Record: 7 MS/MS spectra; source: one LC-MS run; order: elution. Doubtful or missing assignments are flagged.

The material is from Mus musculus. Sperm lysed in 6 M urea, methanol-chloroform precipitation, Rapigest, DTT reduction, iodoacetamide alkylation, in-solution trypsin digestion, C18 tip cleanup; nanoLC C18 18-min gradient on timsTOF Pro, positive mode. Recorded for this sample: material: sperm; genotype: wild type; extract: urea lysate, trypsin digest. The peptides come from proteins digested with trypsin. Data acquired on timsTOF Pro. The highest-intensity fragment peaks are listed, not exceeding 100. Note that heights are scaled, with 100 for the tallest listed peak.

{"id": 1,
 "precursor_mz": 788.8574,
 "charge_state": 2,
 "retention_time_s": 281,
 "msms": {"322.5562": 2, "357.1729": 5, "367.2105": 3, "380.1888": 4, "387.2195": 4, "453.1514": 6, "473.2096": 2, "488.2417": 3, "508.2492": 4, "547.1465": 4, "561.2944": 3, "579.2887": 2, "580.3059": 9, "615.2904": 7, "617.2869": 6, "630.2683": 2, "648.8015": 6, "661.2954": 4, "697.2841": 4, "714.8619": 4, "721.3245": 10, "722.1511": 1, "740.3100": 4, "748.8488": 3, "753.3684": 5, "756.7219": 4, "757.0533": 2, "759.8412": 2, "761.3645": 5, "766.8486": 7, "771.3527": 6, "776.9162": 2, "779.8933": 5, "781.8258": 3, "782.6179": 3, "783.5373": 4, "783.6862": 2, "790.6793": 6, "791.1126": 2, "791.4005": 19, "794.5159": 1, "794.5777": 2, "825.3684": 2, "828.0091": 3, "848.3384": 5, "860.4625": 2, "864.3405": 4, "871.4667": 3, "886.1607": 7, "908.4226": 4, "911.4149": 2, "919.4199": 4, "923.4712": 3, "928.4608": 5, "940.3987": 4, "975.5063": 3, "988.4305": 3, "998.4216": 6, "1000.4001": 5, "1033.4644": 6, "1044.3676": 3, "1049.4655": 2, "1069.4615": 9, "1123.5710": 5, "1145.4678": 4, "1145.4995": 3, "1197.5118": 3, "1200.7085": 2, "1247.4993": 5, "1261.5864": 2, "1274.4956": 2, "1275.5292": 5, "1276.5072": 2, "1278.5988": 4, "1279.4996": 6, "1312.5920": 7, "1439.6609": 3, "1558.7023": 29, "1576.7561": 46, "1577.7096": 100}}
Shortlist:
  HELQANC[+57.0215]YEE[+57.0215]VK (30%)
  HELQANC[+57.0215]YEEVK[+57.0215] (5%)
Annotation for the leading candidate: {"1069.4615": "y8", "998.4216": "y7", "1145.4678": "b9", "508.2492": "b4", "380.1888": "b3", "561.2944": "y4", "1197.5118": "y9", "1439.6609": "y11", "579.2887": "b5"}

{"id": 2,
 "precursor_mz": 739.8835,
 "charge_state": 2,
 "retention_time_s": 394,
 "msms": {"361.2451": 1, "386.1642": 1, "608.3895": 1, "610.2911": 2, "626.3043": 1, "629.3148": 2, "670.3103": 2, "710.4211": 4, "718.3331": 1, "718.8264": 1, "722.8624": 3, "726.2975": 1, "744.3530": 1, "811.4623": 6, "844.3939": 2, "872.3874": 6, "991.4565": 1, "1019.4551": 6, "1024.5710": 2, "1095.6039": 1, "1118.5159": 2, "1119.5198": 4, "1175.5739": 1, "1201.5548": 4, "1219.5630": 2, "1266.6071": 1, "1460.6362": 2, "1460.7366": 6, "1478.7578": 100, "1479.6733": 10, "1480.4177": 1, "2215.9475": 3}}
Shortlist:
  [+57.0215]-RTNAENEFVTIK (25%)
  RTNAENE[+57.0215]FVTIK (5%)
  RTNAE[+57.0215]NEFVTIK (5%)
Annotation for the leading candidate: {"1478.7578": "prec", "1019.4551": "b8", "872.3874": "b7", "1201.5548": "b10-H2O", "844.3939": "a7", "1118.5159": "b9", "610.2911": "b10++", "1219.5630": "b10", "991.4565": "a8", "361.2451": "y3"}

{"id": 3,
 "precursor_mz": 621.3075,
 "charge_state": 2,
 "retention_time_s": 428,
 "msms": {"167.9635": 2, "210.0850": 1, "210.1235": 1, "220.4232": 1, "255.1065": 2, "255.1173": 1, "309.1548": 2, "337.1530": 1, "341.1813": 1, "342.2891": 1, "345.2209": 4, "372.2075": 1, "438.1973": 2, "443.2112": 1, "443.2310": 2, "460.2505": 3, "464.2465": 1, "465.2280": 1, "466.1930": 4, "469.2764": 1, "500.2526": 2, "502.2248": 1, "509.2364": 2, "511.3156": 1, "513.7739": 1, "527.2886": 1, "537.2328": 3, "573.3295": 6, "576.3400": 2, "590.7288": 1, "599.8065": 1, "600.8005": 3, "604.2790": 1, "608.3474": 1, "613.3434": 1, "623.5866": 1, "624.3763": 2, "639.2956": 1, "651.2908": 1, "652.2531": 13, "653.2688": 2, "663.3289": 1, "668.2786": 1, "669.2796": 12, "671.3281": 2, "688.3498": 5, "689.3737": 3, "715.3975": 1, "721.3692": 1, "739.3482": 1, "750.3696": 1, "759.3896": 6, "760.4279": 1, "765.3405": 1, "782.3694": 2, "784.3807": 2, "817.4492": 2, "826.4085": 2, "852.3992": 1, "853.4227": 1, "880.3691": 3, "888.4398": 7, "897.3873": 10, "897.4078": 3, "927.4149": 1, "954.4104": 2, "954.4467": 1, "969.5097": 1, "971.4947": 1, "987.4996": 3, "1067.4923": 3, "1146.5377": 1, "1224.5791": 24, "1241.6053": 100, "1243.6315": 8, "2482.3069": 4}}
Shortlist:
  YYLNDLDRVA (75%)
Annotation: {"1241.6053": "prec", "652.2531": "b5-NH3", "669.2796": "b5", "573.3295": "y5", "688.3498": "y6", "345.2209": "y3", "880.3691": "b7-NH3", "460.2505": "y4", "537.2328": "b4-NH3", "897.4078": "b7", "782.3694": "b6", "671.3281": "y6-NH3", "784.3807": "y7-H2O", "443.2310": "y4-NH3", "765.3405": "b6-NH3"}

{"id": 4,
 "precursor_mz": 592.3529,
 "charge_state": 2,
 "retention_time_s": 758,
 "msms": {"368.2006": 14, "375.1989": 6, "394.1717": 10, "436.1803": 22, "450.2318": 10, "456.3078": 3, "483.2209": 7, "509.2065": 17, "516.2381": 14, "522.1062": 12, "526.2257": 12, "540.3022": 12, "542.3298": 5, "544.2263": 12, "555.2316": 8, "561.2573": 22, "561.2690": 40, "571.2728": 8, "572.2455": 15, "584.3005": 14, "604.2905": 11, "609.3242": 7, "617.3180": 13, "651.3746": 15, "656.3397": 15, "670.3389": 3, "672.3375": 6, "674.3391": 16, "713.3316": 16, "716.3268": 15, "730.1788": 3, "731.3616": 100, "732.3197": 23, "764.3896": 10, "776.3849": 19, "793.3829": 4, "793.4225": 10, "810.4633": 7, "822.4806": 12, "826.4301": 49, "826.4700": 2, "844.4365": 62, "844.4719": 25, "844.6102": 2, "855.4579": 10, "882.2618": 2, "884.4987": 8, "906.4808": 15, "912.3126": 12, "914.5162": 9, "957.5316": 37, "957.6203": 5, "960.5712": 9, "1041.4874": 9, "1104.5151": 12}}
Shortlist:
  ILLLGLD[+57.0215]NAGK (65%)
Annotation: {"731.3616": "y7", "844.4365": "y8", "826.4301": "y8-H2O", "957.5316": "y9", "561.2573": "y5", "674.3391": "y6", "544.2263": "y5-NH3"}

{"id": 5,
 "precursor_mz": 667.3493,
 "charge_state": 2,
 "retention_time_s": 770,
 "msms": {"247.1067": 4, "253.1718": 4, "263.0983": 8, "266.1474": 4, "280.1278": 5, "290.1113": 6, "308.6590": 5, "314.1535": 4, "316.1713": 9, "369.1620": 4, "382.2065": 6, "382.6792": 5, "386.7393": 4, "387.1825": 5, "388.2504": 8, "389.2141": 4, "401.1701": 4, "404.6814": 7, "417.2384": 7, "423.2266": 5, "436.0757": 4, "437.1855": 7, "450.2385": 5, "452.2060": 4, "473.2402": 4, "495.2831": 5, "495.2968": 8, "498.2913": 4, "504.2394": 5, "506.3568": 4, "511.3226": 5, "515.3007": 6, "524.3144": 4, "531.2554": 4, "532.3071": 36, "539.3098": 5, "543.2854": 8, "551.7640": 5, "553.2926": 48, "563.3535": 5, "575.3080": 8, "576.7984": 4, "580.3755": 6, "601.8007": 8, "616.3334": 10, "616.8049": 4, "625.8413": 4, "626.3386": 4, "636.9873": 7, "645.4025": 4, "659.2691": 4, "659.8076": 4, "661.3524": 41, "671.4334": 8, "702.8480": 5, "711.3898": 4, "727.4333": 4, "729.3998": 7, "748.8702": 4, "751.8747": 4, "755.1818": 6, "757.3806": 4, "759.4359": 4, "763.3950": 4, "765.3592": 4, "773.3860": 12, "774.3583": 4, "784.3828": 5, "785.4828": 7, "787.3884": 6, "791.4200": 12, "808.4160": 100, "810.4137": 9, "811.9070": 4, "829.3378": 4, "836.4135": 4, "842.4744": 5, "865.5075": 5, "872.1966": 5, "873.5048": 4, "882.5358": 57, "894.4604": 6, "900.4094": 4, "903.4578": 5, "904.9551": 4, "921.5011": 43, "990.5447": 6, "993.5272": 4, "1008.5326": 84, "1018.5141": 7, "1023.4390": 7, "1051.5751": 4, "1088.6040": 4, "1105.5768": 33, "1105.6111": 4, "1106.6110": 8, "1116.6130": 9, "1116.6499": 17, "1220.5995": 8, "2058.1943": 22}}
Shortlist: unidentified

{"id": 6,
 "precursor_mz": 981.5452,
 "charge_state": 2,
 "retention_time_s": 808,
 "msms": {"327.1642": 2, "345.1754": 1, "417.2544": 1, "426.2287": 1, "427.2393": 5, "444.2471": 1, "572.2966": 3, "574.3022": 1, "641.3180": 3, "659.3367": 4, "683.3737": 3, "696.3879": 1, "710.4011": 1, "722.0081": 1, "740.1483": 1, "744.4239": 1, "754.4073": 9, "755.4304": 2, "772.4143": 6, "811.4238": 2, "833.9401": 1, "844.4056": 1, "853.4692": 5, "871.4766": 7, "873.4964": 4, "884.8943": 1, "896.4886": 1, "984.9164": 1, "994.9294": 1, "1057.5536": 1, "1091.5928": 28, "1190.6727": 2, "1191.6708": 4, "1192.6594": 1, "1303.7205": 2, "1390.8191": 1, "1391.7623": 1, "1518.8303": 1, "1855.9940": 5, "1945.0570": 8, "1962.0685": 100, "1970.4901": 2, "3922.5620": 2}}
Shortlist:
  [+57.0215]-ISSVQSIVPALEIANAHR (35%)
Annotation: {"1962.0685": "prec", "1091.5928": "y10", "754.4073": "b7-H2O", "871.4766": "b8", "772.4143": "b7", "853.4692": "b8-H2O", "659.3367": "b6", "572.2966": "b5", "641.3180": "b6-H2O", "327.1642": "b3-H2O", "1190.6727": "y11", "444.2471": "b4", "1518.8303": "y14", "426.2287": "b4-H2O", "896.4886": "y17++", "345.1754": "b3", "744.4239": "a7"}

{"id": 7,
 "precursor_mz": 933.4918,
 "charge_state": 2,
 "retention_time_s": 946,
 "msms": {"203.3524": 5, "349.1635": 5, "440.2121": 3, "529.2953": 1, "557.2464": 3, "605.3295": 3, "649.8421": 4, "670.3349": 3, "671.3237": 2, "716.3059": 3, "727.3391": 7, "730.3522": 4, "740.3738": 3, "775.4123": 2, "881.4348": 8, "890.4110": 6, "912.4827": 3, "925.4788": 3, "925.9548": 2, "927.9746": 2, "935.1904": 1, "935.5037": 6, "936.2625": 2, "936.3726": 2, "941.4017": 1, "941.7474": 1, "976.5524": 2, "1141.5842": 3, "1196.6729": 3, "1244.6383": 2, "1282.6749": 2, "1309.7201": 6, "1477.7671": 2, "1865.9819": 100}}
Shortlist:
  [+57.0215]-HSQFIGYPITLYLEK (30%)
  H[+57.0215]SQFIGYPITLYLEK (5%)
Annotation for the leading candidate: {"1865.9819": "prec", "727.3391": "b6", "890.4110": "b7", "1309.7201": "y11", "557.2464": "b4", "670.3349": "b5", "1196.6729": "y10", "1477.7671": "b12", "976.5524": "y8"}